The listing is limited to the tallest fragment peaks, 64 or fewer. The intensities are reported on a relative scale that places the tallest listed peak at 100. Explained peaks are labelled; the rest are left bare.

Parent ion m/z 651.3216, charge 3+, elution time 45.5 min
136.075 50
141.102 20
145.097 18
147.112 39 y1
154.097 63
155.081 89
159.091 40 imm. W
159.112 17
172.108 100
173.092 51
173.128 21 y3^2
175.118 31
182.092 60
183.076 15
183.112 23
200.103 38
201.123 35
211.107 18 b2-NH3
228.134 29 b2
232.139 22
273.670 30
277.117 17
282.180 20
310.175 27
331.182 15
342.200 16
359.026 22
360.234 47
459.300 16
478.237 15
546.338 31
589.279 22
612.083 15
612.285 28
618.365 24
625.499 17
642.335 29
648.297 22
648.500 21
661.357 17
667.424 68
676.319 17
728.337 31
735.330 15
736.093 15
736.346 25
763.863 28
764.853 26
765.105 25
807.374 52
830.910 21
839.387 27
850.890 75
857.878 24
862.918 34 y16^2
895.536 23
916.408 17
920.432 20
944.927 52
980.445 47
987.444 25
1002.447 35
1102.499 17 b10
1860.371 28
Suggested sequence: LNSGGRWDSEVM(+15.99)ASTVVK [uncertain, 60%]

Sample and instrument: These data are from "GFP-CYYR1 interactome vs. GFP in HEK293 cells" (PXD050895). The biological source of the sample is Homo sapiens. Sample conditions: strain: HEK293; material: cell lysate; extract: GFP-Trap affinity pull-down. Digestion enzyme: trypsin. Fragmentation: HCD; instrument: Q Exactive HF-X.